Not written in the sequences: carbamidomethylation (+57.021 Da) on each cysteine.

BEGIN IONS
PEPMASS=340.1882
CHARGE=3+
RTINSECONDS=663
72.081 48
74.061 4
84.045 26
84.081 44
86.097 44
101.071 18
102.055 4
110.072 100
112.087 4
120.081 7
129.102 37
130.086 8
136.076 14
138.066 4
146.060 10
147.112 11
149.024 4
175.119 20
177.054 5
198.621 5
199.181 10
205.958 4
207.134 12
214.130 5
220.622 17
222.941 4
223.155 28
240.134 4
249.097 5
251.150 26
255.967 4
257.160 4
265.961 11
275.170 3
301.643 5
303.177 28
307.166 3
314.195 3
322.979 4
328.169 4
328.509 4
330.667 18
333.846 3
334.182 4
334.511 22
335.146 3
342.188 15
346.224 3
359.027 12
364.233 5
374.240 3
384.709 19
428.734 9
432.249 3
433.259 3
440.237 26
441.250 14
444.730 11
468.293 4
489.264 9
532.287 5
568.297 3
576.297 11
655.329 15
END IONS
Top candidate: HILSQHQR
P(correct): 0.99
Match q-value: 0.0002
Residues whose order the peaks leave open: none
Peak annotations: {"110.072": "Imm-H", "86.097": "Imm-L/I", "223.155": "a2", "303.177": "y2", "251.150": "b2", "440.237": "y3", "84.045": "Imm-Q-NH3", "334.511": "prec-NH3+++", "175.119": "y1", "384.709": "y6++", "101.071": "Imm-Q", "220.622": "y3++", "655.329": "y5", "441.250": "y7++", "364.233": "b3", "112.087": "Imm-R-NH3", "328.169": "y5++", "334.182": "prec-H2O+++", "346.224": "b3-H2O", "433.259": "b4-H2O", "568.297": "y4", "432.249": "y7-H2O++"}

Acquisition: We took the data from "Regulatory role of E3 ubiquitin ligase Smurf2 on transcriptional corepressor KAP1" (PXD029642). The biological source of the sample is Homo sapiens. Sample details: strain: HEK293T; material: cells; genotype: FLAG-KAP1 overexpression. The proteins underwent trypsin digestion. Spectra were recorded on Q Exactive using HCD fragmentation.